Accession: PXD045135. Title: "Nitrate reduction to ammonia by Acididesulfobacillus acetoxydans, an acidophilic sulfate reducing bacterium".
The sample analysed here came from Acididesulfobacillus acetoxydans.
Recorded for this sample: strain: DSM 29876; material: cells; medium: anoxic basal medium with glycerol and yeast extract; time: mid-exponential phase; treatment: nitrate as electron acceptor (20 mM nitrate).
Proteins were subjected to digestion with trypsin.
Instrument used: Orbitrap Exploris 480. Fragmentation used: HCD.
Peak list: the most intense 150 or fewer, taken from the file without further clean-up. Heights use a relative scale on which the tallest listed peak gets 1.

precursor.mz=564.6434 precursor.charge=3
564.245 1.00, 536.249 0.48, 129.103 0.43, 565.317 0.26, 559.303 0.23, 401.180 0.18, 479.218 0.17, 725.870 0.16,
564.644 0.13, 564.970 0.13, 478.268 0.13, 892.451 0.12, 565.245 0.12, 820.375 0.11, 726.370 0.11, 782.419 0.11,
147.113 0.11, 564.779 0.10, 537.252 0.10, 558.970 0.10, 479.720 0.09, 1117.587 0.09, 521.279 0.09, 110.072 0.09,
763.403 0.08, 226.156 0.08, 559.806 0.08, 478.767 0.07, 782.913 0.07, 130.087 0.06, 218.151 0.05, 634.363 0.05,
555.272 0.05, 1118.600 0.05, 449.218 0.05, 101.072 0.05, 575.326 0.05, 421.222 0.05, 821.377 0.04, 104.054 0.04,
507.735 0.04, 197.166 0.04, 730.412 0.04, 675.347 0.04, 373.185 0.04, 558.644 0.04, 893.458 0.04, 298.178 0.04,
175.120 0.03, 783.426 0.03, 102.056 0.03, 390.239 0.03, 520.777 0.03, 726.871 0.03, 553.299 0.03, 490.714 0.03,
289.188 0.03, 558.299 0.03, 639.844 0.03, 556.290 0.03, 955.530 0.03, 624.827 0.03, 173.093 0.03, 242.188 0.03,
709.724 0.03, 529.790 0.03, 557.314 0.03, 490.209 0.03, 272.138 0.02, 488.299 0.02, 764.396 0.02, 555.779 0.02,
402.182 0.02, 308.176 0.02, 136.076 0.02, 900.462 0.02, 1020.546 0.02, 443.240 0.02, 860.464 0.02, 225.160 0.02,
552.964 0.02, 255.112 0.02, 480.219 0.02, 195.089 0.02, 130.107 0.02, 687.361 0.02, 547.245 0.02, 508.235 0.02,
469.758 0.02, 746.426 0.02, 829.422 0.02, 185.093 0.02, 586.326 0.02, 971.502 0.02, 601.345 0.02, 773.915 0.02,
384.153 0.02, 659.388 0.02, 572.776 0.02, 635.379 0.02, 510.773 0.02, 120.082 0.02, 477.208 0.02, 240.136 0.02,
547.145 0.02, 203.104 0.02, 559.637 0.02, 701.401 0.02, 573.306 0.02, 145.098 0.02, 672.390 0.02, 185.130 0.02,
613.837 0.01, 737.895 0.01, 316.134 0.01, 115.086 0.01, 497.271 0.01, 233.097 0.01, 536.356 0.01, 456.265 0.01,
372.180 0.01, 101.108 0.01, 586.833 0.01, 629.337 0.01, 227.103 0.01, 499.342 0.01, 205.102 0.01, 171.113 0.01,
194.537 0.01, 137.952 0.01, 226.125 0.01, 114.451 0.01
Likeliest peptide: KLTTMPKEELMTAAK [0.99]
Chemical formula: C73H130N18O23S2
Monoisotopic mass: 1690.8998 Da
Matched intensity: 36%
Bond coverage: 14 of 14
From protein: Pyridoxal 5'-phosphate synthase subunit PdxS (pdxS, A0A8S0XAI0)
Position in protein: 173-187
Precursor neutral mass: 1690.908 Da
Order not shown by the fragments: none
Peak assignments: 101.108 (a1), 102.056 (imm E), 104.054 (imm M), 129.103 (y1-H2O), 130.087 (y1-NH3), 130.107 (y1-H2O M+1), 145.098 (y3^2), 147.113 (y1), 218.151 (y2), 225.160 (b2-NH3), 242.188 (b2), 289.188 (y3), 372.180 (internal-EEL), 390.239 (y4), 456.265 (b8-H2O^2), 510.773 (y9^2), 520.777 (b9-H2O^2), 521.279 (y5), 529.790 (b9^2), 557.314 (b5-H2O), 558.299 (b5-NH3), 558.644 (prec-H2O^3), 558.970 (prec-NH3^3), 559.303 (y10^2), 559.806 (y10^2 M+1), 564.644 (prec^3), 575.326 (b5), 586.326 (b10^2), 624.827 (y11^2), 634.363 (y6), 675.347 (y12^2), 725.870 (y13^2), 726.370 (y13^2 M+1), 726.871 (y13^2 M+2), 737.895 (b13^2), 763.403 (y7), 764.396 (b14-H2O^2), 782.419 (y14^2), 892.451 (y8), 893.458 (y8 M+1), 1020.546 (y9), 1117.587 (y10), 1118.600 (y10 M+1)